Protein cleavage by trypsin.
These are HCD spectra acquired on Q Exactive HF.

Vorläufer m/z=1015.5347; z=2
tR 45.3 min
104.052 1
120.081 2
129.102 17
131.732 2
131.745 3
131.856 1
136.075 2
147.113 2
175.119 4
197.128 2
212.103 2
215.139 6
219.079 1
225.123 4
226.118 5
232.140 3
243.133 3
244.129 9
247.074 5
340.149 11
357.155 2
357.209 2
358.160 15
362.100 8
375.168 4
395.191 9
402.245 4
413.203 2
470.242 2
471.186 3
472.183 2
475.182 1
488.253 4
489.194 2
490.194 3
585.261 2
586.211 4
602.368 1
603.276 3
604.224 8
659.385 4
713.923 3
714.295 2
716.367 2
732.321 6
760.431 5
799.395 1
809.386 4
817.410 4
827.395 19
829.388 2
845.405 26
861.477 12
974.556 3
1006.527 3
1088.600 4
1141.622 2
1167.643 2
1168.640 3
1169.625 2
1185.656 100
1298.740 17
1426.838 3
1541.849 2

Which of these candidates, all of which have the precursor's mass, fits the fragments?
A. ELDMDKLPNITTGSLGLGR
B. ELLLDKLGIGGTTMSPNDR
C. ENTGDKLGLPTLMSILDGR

Answer: A, ELDMDKLPNITTGSLGLGR.

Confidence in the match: confident, 99%
Peak assignments:
m/z 175.119: y1
m/z 232.140: y2
m/z 402.245: y4
m/z 602.368: y6
m/z 659.385: y7
m/z 760.431: y8
m/z 861.477: y9
m/z 974.556: y10
m/z 1088.600: y11
m/z 1185.656: y12
m/z 1298.740: y13
m/z 1426.838: y14
m/z 713.923: y14^2+
m/z 1541.849: y15
m/z 243.133: b2
m/z 358.160: b3
m/z 604.224: b5
m/z 732.321: b6
m/z 845.405: b7
m/z 1167.643: y12-H2O
m/z 1168.640: y12-NH3
m/z 225.123: b2-H2O
m/z 340.149: b3-H2O
m/z 471.186: b4-H2O
m/z 586.211: b5-H2O
m/z 827.395: b7-H2O
m/z 215.139: a2
m/z 817.410: a7
m/z 1006.527: p-H2O^2+
m/z 212.103: int PN
m/z 219.079: int DM-CO
m/z 244.129: int DK
m/z 247.074: int DM
m/z 362.100: int DMD
m/z 375.168: int MDK
m/z 475.182: int LDMD
m/z 488.253: int MDKL
m/z 490.194: int DMDK
m/z 104.052: imm M